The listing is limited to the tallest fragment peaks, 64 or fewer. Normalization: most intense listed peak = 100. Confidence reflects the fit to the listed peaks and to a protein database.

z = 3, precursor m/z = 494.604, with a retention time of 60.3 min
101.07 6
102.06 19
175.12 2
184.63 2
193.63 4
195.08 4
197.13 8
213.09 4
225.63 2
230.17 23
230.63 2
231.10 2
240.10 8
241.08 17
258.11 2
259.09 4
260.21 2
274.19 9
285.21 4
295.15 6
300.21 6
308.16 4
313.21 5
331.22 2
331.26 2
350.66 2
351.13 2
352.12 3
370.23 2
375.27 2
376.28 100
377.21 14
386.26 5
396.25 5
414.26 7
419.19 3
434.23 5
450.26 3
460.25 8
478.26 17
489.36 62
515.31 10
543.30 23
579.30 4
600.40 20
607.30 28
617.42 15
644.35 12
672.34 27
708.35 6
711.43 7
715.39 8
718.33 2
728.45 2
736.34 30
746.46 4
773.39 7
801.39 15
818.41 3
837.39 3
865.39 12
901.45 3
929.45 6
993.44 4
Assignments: 101.07 Imm-Q; 102.06 Imm-E; 213.09 internal TE-H2O; 230.17 intact tag; 231.10 internal TE; 240.10 internal EQ-H2O; 241.08 internal EE-H2O; 258.11 internal EQ; 259.09 internal EE; 376.28 y(1); 377.21 b(1); 414.26 b(2)-CH4SO; 450.26 a(2); 460.25 b(2)-H2O; 478.26 b(2); 489.36 y(2); 543.30 b(3)-CH4SO; 579.30 a(3); 600.40 y(3)-NH3; 607.30 b(3); 617.42 y(3); 672.34 b(4)-CH4SO; 708.35 a(4); 718.33 b(4)-H2O; 728.45 y(4)-H2O; 736.34 b(4); 746.46 y(4); 801.39 b(5)-CH4SO; 837.39 a(5); 865.39 b(5); 929.45 b(6)-CH4SO; 993.44 b(6)
Plausible peptides: {"[+229.1629]-M[+15.9949]TEEEQLK[+229.1629]": "99%"}
Mods: a TMT 6/10/11-plex tag on the N-terminus, oxidation on M1 and a TMT 6/10/11-plex tag on K8; Elemental formula: C57[13C]8H110N12[15N]2O22S; Calculated mass: 1480.7849 Da; Protein match: Arsenate reductase and related (Dhaf_2269, B8FST9); Protein's organism: Desulfitobacterium hafniense; Order taken from the database: none

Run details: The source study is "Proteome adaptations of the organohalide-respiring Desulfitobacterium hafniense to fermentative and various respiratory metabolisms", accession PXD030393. In terms of species, the sample is from Desulfitobacterium hafniense DCB-2. Experimental condition: strain: DCB-2; material: cells; extract: OFF-Gel peptide fraction; fraction: 01. Digest: trypsin. Instrument and fragmentation method: Orbitrap Fusion Lumos, HCD.